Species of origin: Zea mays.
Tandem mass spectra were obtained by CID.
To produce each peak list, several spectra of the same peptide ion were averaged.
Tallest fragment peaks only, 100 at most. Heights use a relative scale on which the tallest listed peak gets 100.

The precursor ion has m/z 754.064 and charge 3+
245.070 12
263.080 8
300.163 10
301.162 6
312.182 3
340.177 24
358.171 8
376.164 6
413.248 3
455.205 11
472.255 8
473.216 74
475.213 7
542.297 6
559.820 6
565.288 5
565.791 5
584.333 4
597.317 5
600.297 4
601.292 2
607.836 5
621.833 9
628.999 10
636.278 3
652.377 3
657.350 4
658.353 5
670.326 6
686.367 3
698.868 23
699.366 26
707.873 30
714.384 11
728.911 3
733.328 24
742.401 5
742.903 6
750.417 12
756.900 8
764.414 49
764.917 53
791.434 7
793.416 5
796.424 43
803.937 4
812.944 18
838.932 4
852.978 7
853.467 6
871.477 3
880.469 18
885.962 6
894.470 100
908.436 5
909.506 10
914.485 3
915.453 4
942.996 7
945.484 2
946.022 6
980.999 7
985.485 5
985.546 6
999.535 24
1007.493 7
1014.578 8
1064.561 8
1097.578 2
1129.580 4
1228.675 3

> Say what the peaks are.
mz,ion
263.080,y2
376.164,y3
473.216,y4
636.278,y5
733.328,y6
980.999,y18 2+
300.163,b2
413.248,b3
1129.580,b10
565.288,b10 2+
621.833,b11 2+
657.350,b12 2+
707.873,b13 2+
764.414,b14 2+
812.944,b15 2+
894.470,b16 2+
942.996,b17 2+
999.535,b18 2+
245.070,y2-H2O
455.205,y4-H2O
915.453,y17-H2O 2+
652.377,b6-H2O
698.868,b13-H2O 2+
699.366,b13-NH3 2+
803.937,b15-H2O 2+
885.962,b16-NH3 2+
312.182,int. TIP
340.177,int. PLE
358.171,int. PYP
600.297,int. PYPLE
565.791,b10 2+ iso1
601.292,int. PYPLE iso1
764.917,b14 2+ iso1

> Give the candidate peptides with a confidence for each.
{"LWIGTVAHNHIATIPYPLED": "high, 99%"}

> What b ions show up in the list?
b2, b3, b10, b11, b12, b13, b14, b15, b16, b17 and b18.

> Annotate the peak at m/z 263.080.
At m/z 263.080 the ion is y2, which denotes the last 2 residues (ED), charge 1+.

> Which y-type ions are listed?
y2, y3, y4, y5, y6 and y18.